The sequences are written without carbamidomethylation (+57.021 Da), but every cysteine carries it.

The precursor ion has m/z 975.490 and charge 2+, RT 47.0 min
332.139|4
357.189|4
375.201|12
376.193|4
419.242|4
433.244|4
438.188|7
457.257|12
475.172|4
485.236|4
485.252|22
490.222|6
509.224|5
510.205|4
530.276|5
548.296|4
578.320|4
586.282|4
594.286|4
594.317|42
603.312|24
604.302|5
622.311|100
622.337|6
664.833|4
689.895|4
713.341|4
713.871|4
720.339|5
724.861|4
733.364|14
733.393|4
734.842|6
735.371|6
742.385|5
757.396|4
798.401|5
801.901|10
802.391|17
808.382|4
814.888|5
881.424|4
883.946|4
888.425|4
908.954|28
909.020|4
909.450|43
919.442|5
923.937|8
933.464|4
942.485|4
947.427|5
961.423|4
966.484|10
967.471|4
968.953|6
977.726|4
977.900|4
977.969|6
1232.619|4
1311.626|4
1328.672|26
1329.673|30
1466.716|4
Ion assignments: y3+ = 375.201, y4+ = 490.222, y5+ = 603.312, y12+ = 1328.672, y12++ = 664.833, y13++ = 733.364, y14++ = 801.901, b4+ = 485.252, b5+ = 622.311, b11+ = 1232.619, b16++ = 888.425, y3-H2O+ = 357.189, y5-NH3+ = 586.282, y12-NH3+ = 1311.626, y13-NH3++ = 724.861, b5-H2O+ = 604.302, b12-H2O+ = 1329.673, a4+ = 457.257, a5+ = 594.317, prec-H2O++ = 966.484, YHH internal = 438.188, AYHH internal = 509.224
Candidate: LAYHHPGTLIT(+27.99)DLDAER
Confidence: 45%
Close rivals: LAYHHPGT(+27.99)LITDLDAER, probability 40%
Too few site-determining ions to place the modification firmly.
Observed mass: 1948.965 Da

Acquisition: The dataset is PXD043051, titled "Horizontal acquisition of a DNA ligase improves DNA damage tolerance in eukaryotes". Organism of origin: Adineta vaga. The sample: material: whole animal soluble protein extract. Digestion was done with trypsin. The instrument used was timsTOF Pro.